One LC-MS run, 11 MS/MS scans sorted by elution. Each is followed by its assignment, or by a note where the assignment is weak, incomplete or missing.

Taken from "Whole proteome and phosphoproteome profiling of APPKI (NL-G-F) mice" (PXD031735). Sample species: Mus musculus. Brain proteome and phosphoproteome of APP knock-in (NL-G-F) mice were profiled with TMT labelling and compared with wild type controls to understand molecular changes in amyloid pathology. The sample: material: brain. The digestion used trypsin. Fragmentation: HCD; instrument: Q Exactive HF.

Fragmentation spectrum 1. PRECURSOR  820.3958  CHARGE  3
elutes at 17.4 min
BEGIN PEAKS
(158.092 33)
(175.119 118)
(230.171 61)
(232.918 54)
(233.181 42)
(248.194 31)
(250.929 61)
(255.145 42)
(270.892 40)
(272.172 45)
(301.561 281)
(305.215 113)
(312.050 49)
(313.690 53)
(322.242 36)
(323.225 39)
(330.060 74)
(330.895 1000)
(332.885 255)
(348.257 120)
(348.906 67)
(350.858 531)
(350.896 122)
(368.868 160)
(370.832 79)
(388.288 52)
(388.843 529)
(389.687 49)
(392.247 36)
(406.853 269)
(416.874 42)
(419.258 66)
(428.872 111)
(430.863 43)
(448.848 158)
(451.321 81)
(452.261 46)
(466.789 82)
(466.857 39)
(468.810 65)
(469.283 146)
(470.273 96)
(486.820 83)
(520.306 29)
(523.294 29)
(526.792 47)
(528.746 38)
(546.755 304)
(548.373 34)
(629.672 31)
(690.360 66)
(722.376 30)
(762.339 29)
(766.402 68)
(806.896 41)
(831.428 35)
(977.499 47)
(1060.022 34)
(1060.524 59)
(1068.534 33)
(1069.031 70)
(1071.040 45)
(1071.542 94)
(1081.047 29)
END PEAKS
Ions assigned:
158.092  y1-NH3+
175.119  y1+
255.145  y2-NH3+
272.172  y2+
305.215  intact tag
313.690  y5++
419.258  b1+
452.261  y4-H2O+
469.283  y8++
470.273  y4+
520.306  b2+
831.428  b6-H2O+
977.499  b7+
Rank 1: (+304.21)-NTGNGTQSSM(+15.99)GS(+79.97)PLTRPTPR
P(correct): 0.65
Next best: (+304.21)-NTGNGTQSS(+79.97)M(+15.99)GSPLTRPTPR (confidence 0.15); (+304.21)-NTGNGTQS(+79.97)SM(+15.99)GSPLTRPTPR (confidence 0.10)

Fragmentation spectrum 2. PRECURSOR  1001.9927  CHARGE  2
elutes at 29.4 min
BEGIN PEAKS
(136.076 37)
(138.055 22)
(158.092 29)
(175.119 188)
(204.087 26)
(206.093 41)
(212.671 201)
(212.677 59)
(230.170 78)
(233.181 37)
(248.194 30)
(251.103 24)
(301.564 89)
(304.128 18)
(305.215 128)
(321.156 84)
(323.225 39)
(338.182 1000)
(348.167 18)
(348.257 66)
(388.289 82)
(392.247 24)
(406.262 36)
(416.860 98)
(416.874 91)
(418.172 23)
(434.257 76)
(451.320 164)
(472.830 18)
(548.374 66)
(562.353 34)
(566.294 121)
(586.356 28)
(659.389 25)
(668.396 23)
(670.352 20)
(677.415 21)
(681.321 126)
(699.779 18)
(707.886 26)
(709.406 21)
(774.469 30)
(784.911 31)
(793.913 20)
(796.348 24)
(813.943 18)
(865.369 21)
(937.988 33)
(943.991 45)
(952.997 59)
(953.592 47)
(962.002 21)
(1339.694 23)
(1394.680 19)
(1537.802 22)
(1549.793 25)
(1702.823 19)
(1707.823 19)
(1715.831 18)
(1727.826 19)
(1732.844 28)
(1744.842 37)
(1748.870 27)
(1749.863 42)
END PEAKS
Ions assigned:
136.076  Y immonium
158.092  y1-NH3+
175.119  y1+
305.215  intact tag
321.156  y2-NH3+
338.182  y2+
406.262  a1+
434.257  b1+
566.294  y4+
670.352  b7-H3PO4++
681.321  y5+
796.348  y6+
865.369  y7-H3PO4+
952.997  precursor-H3PO4++
953.592  b3+
1339.694  b7-H3PO4+
Rank 1: (+304.21)-ESK(+304.21)SS(+79.97)DDIDYR
P(correct): 0.75
Next best: (+304.21)-ESK(+304.21)S(+79.97)SDDIDYR (confidence 0.10)

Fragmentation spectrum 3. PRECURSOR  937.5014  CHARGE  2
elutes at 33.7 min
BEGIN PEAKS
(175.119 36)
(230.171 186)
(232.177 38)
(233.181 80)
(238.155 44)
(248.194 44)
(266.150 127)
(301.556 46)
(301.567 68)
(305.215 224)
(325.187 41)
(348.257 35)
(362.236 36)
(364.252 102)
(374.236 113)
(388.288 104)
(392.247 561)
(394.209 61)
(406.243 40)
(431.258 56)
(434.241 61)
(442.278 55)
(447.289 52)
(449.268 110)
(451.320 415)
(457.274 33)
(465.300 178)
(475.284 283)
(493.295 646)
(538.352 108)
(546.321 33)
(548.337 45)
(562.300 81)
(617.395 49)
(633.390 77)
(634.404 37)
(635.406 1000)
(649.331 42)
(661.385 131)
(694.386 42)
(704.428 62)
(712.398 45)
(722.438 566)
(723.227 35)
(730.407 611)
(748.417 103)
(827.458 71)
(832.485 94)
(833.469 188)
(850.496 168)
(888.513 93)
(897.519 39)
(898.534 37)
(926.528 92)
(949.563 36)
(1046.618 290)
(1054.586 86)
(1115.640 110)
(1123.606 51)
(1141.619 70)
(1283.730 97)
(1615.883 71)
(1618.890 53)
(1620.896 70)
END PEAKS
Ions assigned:
305.215  intact tag
325.187  internal-PVQ
364.252  a1+
392.247  b1+
451.320  y1+
465.300  a2+
475.284  y6++
493.295  b2+
538.352  y2+
617.395  y3-H2O+
633.390  a4+
635.406  y3+
661.385  b4+
704.428  y4-H2O+
722.438  y4+
730.407  b5-H3PO4+
827.458  b6-H3PO4+
832.485  y5-H2O+
833.469  y5-NH3+
850.496  y5+
888.513  precursor-H3PO4++
926.528  b7-H3PO4+
949.563  y6+
1046.618  y7+
1054.586  b8-H3PO4+
1115.640  y8-H3PO4+
1141.619  b9-H3PO4+
1283.730  y10-H3PO4+
Rank 1: (+304.21)-STPAS(+79.97)PVQSPSK(+304.21)
P(correct): 0.99

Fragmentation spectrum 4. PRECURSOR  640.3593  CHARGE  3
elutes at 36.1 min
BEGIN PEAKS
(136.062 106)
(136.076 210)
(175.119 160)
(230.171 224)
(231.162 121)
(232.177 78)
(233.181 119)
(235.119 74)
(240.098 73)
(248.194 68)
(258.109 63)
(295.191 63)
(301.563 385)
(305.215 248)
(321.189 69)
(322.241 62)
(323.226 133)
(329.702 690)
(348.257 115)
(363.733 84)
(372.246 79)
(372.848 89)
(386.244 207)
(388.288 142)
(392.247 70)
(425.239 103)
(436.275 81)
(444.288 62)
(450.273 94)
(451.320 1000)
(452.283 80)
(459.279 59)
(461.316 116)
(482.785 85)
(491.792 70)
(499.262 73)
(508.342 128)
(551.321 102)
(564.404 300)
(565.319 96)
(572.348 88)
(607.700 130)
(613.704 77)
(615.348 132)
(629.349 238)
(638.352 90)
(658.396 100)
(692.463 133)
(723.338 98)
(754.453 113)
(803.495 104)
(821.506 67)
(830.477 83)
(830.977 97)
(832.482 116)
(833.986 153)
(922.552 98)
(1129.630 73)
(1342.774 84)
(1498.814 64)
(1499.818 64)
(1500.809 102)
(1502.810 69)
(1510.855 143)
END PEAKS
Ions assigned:
231.162  b1++
240.098  internal-EQ-H2O
258.109  internal-EQ
295.191  b2++
305.215  intact tag
329.702  b3-H3PO4++
386.244  b4-H3PO4++
450.273  b5-H3PO4++
451.320  y1+
461.316  b1+
499.262  b5++
564.404  y2+
565.319  b7-H3PO4++
572.348  b2-NH3+
607.700  precursor-H3PO4+++
629.349  b8-H3PO4++
658.396  b3-H3PO4+
692.463  y3+
803.495  y4-H2O+
821.506  y4+
922.552  y5+
1129.630  b7-H3PO4+
Rank 1: (+304.21)-RQS(+79.97)LQTEQIK(+304.21)
P(correct): 0.99

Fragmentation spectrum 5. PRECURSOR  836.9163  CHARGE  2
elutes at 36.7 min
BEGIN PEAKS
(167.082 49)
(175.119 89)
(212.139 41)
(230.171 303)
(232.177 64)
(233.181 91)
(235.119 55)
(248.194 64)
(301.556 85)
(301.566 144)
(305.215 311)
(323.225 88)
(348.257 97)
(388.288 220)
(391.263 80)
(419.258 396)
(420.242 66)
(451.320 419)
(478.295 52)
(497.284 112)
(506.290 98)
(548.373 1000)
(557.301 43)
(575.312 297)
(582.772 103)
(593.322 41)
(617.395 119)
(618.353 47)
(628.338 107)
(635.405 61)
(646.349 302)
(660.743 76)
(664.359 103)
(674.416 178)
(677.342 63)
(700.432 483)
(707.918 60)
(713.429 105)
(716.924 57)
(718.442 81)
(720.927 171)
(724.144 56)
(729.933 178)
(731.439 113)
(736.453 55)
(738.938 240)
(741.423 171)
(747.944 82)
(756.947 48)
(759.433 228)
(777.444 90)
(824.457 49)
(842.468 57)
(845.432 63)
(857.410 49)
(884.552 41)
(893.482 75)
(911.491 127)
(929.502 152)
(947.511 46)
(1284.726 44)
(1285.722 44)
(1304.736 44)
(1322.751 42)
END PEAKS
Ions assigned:
305.215  intact tag
391.263  a1+
419.258  b1+
451.320  y1+
478.295  a2+
506.290  b2+
548.373  y2+
575.312  b3-H3PO4+
617.395  y3-H3PO4+
646.349  b4-H3PO4+
718.442  y4-H3PO4+
759.433  b5-H3PO4+
857.410  b5+
911.491  y5-H2O+
929.502  y5+
Rank 1: (+304.21)-NSS(+79.97)AITS(+79.97)PK(+304.21)
P(correct): 0.65
Next best: (+304.21)-NSSAIT(+79.97)S(+79.97)PK(+304.21) (confidence 0.20); (+304.21)-NSS(+79.97)AIT(+79.97)SPK(+304.21) (confidence 0.15)

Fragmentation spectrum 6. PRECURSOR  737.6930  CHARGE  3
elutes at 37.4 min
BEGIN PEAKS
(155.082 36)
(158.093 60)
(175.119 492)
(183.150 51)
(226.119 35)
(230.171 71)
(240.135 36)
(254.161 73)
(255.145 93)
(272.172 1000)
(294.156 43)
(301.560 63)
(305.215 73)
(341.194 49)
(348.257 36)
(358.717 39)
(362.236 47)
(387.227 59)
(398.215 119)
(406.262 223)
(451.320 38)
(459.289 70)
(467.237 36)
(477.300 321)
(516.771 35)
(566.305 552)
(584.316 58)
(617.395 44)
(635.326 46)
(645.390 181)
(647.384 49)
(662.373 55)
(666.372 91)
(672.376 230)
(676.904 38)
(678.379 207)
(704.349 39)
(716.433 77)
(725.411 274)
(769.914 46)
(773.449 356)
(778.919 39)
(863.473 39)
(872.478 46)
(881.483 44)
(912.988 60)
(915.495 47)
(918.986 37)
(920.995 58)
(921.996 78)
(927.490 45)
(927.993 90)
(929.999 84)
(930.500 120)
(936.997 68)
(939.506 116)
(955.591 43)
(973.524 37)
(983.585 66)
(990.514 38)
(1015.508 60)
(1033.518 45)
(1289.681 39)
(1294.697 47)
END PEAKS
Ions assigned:
155.082  internal-GP
158.093  y1-NH3+
175.119  y1+
226.119  internal-AGP
240.135  internal-APA
254.161  y2-H2O+
255.145  y2-NH3+
272.172  y2+
305.215  intact tag
341.194  y3-H3PO4+
398.215  y4-H3PO4+
406.262  b1+
459.289  b2-H2O+
477.300  b2+
566.305  y6-H3PO4+
617.395  a4+
645.390  b4+
647.384  b11++
716.433  b5+
725.411  b13-H3PO4++
773.449  b6+
955.591  a8+
983.585  b8+
Rank 1: (+304.21)-TAPAAGPLPGRSS(+79.97)PAGS(+79.97)PR
P(correct): 0.90
Next best: (+304.21)-TAPAAGPLPGRS(+79.97)SPAGS(+79.97)PR (confidence 0.10)

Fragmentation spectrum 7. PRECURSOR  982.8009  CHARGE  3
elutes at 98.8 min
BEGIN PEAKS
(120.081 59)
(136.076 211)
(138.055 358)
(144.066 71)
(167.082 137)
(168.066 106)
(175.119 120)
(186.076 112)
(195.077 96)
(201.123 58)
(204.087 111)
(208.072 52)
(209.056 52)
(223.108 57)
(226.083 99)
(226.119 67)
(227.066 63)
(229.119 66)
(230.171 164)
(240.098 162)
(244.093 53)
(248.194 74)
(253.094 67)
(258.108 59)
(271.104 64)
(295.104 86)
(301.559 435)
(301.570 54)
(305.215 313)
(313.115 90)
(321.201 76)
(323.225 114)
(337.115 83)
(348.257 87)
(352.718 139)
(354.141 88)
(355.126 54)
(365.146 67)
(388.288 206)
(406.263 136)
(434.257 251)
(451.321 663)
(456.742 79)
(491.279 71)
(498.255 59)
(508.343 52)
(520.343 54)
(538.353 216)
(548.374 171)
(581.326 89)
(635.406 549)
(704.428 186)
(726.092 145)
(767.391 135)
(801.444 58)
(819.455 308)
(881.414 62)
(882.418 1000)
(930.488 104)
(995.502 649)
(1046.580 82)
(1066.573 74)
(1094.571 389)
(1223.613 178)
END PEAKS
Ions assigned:
120.081  F immonium
136.076  Y immonium
201.123  internal-DL-CO
229.119  internal-DL
240.098  internal-EQ-H2O
244.093  internal-QD
258.108  internal-EQ
305.215  intact tag
352.718  y4-H3PO4++
406.263  a1+
434.257  b1+
451.321  y1+
520.343  y2-H2O+
538.353  y2+
581.326  b2+
635.406  y3+
704.428  y4-H3PO4+
767.391  b4+
819.455  y5-H3PO4+
882.418  b5+
995.502  b6+
1046.580  y7-H3PO4+
1066.573  a7+
1094.571  b7+
1223.613  b8+
Rank 1: (+304.21)-EFGEDLVEQNSSYVQDS(+79.97)PSK(+304.21)
P(correct): 0.99

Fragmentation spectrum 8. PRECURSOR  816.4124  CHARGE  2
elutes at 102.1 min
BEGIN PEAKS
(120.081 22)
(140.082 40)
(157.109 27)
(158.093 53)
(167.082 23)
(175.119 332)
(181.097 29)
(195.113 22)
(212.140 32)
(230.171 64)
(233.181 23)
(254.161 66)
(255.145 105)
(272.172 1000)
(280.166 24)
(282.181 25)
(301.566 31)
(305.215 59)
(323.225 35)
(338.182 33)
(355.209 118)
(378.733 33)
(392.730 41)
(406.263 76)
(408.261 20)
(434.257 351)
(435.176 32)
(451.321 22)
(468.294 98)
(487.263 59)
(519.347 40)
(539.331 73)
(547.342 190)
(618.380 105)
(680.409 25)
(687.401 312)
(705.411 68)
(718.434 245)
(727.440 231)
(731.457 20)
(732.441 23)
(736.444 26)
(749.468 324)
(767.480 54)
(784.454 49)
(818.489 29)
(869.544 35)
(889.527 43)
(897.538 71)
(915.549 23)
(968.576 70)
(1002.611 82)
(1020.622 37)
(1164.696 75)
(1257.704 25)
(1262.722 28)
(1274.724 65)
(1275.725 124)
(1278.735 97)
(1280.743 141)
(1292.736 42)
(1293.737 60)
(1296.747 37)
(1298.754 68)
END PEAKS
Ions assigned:
157.109  y1-H2O+
158.093  y1-NH3+
175.119  y1+
254.161  y2-H2O+
255.145  y2-NH3+
272.172  y2+
282.181  internal-PLA
305.215  intact tag
355.209  y3-H3PO4+
406.263  a1+
434.257  b1+
435.176  y3-H2O+
468.294  y4-H3PO4+
519.347  a2+
539.331  y5-H3PO4+
547.342  b2+
618.380  b3+
687.401  b4-H3PO4+
749.468  y7-H3PO4+
784.454  b5-H3PO4+
897.538  b6-H3PO4+
968.576  b7-H3PO4+
Rank 1: (+304.21)-ELAS(+79.97)PLALT(+79.97)PR
P(correct): 0.99

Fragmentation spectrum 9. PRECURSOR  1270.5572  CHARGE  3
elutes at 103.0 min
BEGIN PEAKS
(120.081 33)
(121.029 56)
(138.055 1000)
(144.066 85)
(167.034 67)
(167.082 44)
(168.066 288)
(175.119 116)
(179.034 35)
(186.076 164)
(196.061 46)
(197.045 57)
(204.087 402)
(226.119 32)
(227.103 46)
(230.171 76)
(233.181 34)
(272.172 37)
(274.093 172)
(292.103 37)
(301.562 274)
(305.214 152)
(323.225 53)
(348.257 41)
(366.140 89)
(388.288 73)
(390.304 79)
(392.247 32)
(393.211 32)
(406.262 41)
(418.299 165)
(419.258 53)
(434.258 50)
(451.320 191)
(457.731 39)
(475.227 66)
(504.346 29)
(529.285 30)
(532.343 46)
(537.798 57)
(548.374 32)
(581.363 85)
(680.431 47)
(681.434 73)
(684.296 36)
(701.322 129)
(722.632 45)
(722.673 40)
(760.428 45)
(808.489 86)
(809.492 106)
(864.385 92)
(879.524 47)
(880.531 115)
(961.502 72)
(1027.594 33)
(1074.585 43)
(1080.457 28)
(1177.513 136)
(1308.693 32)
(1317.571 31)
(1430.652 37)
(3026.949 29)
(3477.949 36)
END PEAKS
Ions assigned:
120.081  F immonium
175.119  y1+
305.214  intact tag
419.258  b1+
475.227  y4+
504.346  a2+
532.343  b2+
684.296  y6-NH3+
701.322  y6+
760.428  b4+
864.385  y7+
961.502  b6+
1074.585  b7+
1080.457  y9+
1177.513  y10+
1308.693  b9+
1317.571  y12-H3PO4+
1430.652  y13-H3PO4+
Rank 1: (+304.21)-NLNNSNLFSPVNHDS(+79.97)EDLAS(+79.97)PSEYPENGER
P(correct): 0.70
Next best: (+304.21)-NLNNSNLFS(+79.97)PVNHDSEDLAS(+79.97)PSEYPENGER (confidence 0.15)

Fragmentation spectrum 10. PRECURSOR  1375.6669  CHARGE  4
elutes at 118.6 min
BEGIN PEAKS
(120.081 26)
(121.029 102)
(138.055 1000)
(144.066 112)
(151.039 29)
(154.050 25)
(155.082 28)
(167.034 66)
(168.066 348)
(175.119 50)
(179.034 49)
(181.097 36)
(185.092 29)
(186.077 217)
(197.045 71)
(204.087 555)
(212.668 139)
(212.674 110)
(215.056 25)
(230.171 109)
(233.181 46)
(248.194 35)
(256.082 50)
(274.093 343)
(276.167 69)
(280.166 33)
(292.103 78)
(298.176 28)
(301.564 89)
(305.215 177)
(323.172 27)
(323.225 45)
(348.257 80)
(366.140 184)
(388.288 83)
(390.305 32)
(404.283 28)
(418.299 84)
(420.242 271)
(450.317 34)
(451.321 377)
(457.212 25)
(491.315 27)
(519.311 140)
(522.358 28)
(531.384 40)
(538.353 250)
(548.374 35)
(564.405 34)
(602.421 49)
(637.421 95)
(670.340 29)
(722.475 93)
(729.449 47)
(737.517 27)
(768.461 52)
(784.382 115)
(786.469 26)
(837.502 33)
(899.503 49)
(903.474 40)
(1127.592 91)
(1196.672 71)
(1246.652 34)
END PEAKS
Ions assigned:
120.081  F immonium
305.215  intact tag
420.242  b1+
451.321  y1+
491.315  a2+
519.311  b2+
564.405  y2+
722.475  y4+
729.449  b4+
768.461  b5-H2O+
786.469  b5+
837.502  y5+
1127.592  b8+
1196.672  y17-H3PO4++
Rank 1: (+304.21)-DVPLGPEDPK(+304.21)EEDGS(+79.97)FDYSDEDNK(+304.21)PLQGSQTS(+79.97)LDGTIK(+304.21)
P(correct): 0.10
Next best: (+304.21)-DVPLGPEDPK(+304.21)EEDGSFDYS(+79.97)DEDNK(+304.21)PLQGSQTS(+79.97)LDGTIK(+304.21) (confidence 0.10); (+304.21)-DVPLGPEDPK(+304.21)EEDGS(+79.97)FDYSDEDNK(+304.21)PLQGS(+79.97)QTSLDGTIK(+304.21) (confidence 0.10); (+304.21)-DVPLGPEDPK(+304.21)EEDGSFDYS(+79.97)DEDNK(+304.21)PLQGS(+79.97)QTSLDGTIK(+304.21) (confidence 0.10)

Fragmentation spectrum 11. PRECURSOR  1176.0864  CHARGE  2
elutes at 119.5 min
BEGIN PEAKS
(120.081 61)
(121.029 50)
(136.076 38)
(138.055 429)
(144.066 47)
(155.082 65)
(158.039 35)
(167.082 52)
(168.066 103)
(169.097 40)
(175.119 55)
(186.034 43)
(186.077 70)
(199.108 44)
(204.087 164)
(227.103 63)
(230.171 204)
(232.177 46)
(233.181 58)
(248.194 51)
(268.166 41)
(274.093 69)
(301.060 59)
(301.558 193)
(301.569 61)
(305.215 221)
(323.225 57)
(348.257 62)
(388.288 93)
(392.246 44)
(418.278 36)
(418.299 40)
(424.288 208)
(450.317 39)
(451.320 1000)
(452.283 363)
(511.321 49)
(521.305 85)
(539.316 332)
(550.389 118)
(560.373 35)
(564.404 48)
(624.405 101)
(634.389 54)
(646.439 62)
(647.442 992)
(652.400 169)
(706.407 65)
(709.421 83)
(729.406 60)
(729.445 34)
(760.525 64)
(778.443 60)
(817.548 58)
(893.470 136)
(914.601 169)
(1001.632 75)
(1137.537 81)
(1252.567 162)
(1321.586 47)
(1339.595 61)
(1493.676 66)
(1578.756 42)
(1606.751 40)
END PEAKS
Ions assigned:
120.081  F immonium
155.082  internal-PG
268.166  internal-PGL
305.215  intact tag
424.288  a1+
451.320  y1+
452.283  b1+
511.321  a2+
521.305  b2-H2O+
539.316  b2+
550.389  y2+
624.405  a3+
634.389  b3-H2O+
647.442  y3+
652.400  b3+
709.421  b4+
760.525  y4+
778.443  b5-H3PO4+
817.548  y5+
893.470  b6-H3PO4+
914.601  y6+
1001.632  y7+
1137.537  b8-H3PO4+
1252.567  b9-H3PO4+
1339.595  b10-H3PO4+
1493.676  b12-H3PO4+
1606.751  b13-H3PO4+
Rank 1: (+304.21)-FSIGS(+79.97)DEDDSPGLPVK(+304.21)
P(correct): 0.99